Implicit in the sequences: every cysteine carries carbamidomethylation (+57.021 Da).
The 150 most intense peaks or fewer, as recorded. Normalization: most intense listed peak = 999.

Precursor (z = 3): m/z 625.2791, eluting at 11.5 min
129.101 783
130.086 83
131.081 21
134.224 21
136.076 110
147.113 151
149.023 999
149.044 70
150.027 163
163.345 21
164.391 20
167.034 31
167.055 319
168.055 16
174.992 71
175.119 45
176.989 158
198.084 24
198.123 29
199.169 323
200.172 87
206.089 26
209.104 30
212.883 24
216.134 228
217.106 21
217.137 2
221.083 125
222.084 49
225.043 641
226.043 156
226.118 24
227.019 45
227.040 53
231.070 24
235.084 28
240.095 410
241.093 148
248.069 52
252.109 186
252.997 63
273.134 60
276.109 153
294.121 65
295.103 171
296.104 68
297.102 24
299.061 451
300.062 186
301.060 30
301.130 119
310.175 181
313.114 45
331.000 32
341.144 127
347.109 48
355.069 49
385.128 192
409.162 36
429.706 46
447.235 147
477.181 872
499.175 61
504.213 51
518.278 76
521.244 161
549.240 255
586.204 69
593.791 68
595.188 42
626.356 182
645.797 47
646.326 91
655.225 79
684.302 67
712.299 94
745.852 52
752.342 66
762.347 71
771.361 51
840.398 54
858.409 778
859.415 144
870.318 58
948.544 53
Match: SCHNSSQSKPDQAHYK (near certain)
Mods: only the fixed ones; Theoretical neutral mass: 1872.8173 Da; Mass error: -1.0 ppm; Cleavages seen: 9 of 15; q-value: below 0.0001; Organism: Schistosoma mansoni; Observed mass: 1872.815 Da; Order not shown by the fragments: S1-C2, S6-K9, P10-D11, Q12-A13
Labelled peaks: 129.101 (y1-18); 858.409 (y7); 549.240 (int(PDQAH)); 385.128 (b3); 310.175 (y2); 147.113 (y1); 447.235 (y3); 859.415 (y7 iso1); 341.144 (int(PDQ)); 136.076 (Y immonium); 712.299 (int(PDQAHY)); 646.326 (y5); 130.086 (y1-17); 655.225 (b6-18); 586.204 (b5); 499.175 (b4); 870.318 (b8-18); 840.398 (y7-18); 248.069 (b2); 429.706 (y7^2+)

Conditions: The material is from Schistosoma mansoni. Adult worms perfused from mice at 45 days, fixed in RNAlater, microdissected; sonicated, RapiGest denaturation, reduction/alkylation, trypsin digestion; nano-LC-MS/MS DDA on Q Exactive HF, Orbitrap Fusion (CID/HCD) or Q Exactive (geLC). Enzyme: trypsin.